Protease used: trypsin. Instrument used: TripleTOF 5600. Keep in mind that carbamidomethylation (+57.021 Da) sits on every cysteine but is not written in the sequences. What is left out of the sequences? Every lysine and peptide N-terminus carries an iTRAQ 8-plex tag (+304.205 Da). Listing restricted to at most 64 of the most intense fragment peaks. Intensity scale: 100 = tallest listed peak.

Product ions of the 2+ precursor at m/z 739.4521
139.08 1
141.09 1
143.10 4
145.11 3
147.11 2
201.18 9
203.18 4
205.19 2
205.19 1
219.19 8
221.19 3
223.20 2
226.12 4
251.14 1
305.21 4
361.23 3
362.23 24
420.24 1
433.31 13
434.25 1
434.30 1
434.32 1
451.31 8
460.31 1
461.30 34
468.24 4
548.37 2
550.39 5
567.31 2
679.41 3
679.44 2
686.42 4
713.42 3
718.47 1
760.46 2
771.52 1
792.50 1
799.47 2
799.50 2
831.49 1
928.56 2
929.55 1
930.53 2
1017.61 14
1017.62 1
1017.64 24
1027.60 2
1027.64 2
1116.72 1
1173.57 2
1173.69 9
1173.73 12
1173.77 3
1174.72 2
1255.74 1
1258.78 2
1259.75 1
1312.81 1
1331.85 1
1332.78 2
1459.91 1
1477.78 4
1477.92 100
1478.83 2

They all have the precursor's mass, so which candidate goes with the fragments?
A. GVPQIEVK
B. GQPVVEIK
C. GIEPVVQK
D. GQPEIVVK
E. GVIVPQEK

Best fit: A
The number of matched b and y ions is 9 for A, 5 for B, 3 for C, 4 for D and 5 for E.

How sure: 99%
Peak labels:
b1: 362.23
a2: 433.31
y1: 451.31
b2: 461.30
int. PQIE: 468.24
y2: 550.39
int. PQIEV: 567.31
b4: 686.42
y4: 792.50
b5: 799.50
y6: 1017.62
b7: 1027.60
prec: 1477.92